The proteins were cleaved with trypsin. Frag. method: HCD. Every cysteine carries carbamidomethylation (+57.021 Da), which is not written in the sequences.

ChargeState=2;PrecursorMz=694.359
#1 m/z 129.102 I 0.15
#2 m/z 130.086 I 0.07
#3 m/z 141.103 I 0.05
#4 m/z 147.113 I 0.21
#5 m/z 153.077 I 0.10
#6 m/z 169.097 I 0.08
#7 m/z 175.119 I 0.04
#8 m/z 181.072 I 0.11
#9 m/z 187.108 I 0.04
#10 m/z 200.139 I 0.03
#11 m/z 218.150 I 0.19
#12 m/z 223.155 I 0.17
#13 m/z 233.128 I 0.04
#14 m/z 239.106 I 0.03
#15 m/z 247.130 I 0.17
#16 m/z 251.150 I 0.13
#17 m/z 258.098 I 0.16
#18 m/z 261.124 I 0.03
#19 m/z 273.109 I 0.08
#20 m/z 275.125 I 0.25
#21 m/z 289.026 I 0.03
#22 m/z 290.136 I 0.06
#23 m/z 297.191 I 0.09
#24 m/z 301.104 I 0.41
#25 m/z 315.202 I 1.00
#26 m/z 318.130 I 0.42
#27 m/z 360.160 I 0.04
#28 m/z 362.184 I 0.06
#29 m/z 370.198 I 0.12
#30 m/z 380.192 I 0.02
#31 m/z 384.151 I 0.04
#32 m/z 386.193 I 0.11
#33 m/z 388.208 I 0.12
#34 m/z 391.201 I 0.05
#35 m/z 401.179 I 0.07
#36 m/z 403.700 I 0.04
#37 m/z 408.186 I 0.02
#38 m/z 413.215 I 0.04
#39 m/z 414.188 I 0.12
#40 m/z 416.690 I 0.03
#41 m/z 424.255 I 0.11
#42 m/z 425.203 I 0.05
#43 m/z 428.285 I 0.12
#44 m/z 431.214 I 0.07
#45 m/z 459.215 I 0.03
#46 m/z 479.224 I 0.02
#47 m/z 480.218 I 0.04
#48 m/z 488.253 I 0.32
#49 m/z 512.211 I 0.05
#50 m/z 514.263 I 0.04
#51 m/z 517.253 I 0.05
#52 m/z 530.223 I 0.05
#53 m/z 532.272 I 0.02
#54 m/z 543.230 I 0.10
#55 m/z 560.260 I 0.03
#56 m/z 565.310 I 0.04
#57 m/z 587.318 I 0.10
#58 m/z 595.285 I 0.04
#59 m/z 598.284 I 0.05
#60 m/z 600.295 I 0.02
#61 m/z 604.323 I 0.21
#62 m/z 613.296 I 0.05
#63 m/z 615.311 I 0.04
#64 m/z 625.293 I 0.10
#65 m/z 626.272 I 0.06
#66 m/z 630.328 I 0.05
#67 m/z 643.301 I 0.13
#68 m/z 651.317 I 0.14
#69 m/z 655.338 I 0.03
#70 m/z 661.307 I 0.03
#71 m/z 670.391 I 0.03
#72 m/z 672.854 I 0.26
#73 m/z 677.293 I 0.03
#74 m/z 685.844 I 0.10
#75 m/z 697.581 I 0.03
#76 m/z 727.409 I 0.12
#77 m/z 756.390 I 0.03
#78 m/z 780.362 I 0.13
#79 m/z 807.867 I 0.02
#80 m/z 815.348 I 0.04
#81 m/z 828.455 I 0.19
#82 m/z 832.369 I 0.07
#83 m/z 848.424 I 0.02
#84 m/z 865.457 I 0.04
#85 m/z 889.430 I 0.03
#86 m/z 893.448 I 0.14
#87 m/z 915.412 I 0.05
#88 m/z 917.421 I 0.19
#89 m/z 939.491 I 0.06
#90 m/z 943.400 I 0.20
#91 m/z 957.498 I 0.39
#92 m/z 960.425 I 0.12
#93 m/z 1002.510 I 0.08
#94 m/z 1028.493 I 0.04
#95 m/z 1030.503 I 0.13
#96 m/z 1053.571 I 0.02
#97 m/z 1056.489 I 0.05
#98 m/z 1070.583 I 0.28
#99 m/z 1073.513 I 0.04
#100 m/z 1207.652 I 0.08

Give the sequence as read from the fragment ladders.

The precursor at m/z 694.359 with charge 2+ has a neutral mass of 1386.703 Da.

Reading the y ions from the C-terminus, with water plus a proton (19.018) as the start:
y1 147.113: +128.095 = K
y2 218.150: +71.037 = A
y3 315.202: +97.052 = P
y4 428.285: +113.083 = L/I
y ion 670.391: +242.106 = perhaps N + Q (order unknown)
y ion 727.409: +57.018 = G
y ion 828.455: +101.046 = T
y ion 957.498: +129.043 = E
y ion 1070.583: +113.085 = L/I
y ion 1207.652: +137.069 = H
Last y ion to MH+: 180.06 = H with the terminal +43.01

Here is the b series, read from the N-terminus and starting from a proton (1.007):
b1 181.072: +180.065 = H with the terminal +43.01
b2 318.130: +137.058 = H
b3 431.214: +113.084 = L/I
b4 560.260: +129.046 = E
b5 661.307: +101.047 = T
b ion 832.369: +171.062 = perhaps G + N (order unknown)
b ion 960.425: +128.056 = Q
b ion 1073.513: +113.088 = L/I
Remaining mass between the last b ion and MH+ - H2O: 296.19 = an unassigned stretch

b 832.369 plus y 670.391 differs from the neutral mass plus two protons by 114.04 = a mass that would fit N, or G + G

Combined: [+43.0058]-HHLETG<114.04>QLPAK. These steps give only the mass of each gap. L is written for L/I.

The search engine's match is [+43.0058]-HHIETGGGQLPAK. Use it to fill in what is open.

GG weighs 114.043, for the gap of 114.04.
Its calculated mass is 1386.700 Da, and the precursor gives 1386.703.

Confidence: firm, 99%
Assignments:
| m/z | ion |
|---|---|
| 147.113 | y1 +K |
| 218.150 | y2 +A |
| 315.202 | y3 +P |
| 428.285 | y4 +L |
| 670.391 | y7 +GGQ |
| 727.409 | y8 +G |
| 828.455 | y9 +T |
| 957.498 | y10 +E |
| 1070.583 | y11 +I |
| 1207.652 | y12 +H |
| 604.323 | y12++ |
| 181.072 | b1 +[+43.0058]-H |
| 318.130 | b2 +H |
| 431.214 | b3 +I |
| 560.260 | b4 +E |
| 661.307 | b5 +T |
| 832.369 | b8 +GGG |
| 416.690 | b8++ |
| 960.425 | b9 +Q |
| 1073.513 | b10 +L |
| 129.102 | y1-H2O |
| 130.086 | y1-NH3 |
| 200.139 | y2-H2O |
| 297.191 | y3-H2O |
| 939.491 | y10-H2O |
| 643.301 | b5-H2O |
| 943.400 | b9-NH3 |
| 1056.489 | b10-NH3 |
| 153.077 | a1 |
| 290.136 | a2 |
| 685.844 | parent-NH3++ |
| 141.103 | internal PA-CO |
| 169.097 | internal PA |
| 223.155 | internal HI-CO |
| 251.150 | internal HI |
| 362.184 | internal HIE-H2O |
| 380.192 | internal HIE |